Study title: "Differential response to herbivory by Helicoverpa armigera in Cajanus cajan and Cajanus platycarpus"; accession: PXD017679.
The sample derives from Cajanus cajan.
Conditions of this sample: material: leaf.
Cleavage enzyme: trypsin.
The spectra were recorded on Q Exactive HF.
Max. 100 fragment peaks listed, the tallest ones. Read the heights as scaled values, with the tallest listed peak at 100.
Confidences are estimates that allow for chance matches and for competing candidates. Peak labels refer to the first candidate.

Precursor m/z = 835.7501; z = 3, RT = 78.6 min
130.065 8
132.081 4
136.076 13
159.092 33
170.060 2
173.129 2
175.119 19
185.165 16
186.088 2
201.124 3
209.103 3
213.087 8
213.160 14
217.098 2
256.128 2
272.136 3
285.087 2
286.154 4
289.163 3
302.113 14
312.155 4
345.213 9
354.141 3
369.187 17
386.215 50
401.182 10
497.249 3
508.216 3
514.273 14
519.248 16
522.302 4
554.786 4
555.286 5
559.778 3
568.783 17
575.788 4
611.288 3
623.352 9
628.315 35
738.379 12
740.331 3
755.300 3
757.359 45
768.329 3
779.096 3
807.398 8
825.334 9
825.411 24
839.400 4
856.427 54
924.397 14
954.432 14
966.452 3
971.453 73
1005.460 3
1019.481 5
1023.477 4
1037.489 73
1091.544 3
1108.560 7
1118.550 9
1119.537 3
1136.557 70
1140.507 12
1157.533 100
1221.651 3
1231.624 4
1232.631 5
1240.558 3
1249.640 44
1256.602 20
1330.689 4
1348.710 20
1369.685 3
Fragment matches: 159.09 -> immonium W, 175.12 -> y1, 185.17 -> a2, 213.09 -> internal PD, 213.16 -> b2, 272.14 -> y2-NH3, 286.15 -> internal VW, 289.16 -> y2, 302.11 -> internal WD, 312.16 -> internal PDV, 354.14 -> internal HTD, 369.19 -> y3-NH3, 386.22 -> y3, 401.18 -> internal VWD, 497.25 -> y4-NH3, 514.27 -> y4, 519.25 -> b10^2, 522.30 -> b5, 559.78 -> b11-H2O^2, 568.78 -> b11^2, 611.29 -> y5-NH3, 623.35 -> b6, 628.32 -> y5, 738.38 -> b7, 740.33 -> y6-NH3, 757.36 -> y6, 807.40 -> b8-H2O, 825.41 -> b8, 839.40 -> y7-NH3, 856.43 -> y7, 954.43 -> y8-NH3, 971.45 -> y8, 1019.48 -> b10-H2O, 1037.49 -> b10, 1108.56 -> a11, 1118.55 -> b11-H2O, 1136.56 -> b11, 1140.51 -> y9-NH3, 1157.53 -> y9, 1221.65 -> a12, 1231.62 -> b12-H2O, 1232.63 -> b12-H2O M+1, 1249.64 -> b12, 1256.60 -> y10, 1330.69 -> b13-H2O, 1348.71 -> b13, 1369.69 -> y11
Possible peptides: {"IVATHTDSPDVLVWDVENQPNR": "high"}
Elemental formula: C109H169N31O37 | Calculated monoisotopic mass: 2504.2296 Da | Precursor error: -0.4 ppm | Bonds covered: 17 of 21 | From protein: WD-40 repeat-containing protein MSI4 (KK1_014737, A0A151SWX9) | Residues: 158-179 | Protein's organism: Cajanus cajan